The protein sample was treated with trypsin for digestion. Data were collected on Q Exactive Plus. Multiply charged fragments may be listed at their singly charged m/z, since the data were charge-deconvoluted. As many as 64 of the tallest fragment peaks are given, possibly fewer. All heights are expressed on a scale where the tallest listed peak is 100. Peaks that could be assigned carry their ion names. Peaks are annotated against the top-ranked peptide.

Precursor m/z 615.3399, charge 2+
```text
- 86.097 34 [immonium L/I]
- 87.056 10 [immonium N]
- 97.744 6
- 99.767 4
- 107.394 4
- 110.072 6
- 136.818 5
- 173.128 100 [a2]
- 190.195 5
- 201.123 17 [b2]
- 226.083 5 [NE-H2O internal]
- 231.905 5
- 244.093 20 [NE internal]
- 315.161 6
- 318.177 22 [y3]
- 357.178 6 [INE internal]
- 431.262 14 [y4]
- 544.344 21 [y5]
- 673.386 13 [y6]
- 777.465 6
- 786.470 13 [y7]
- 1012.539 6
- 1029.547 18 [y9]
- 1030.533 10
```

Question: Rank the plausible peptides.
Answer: SINELELINGK
Estimated confidence: high, 99%

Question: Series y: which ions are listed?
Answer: y3, y4, y5, y6, y7 and y9.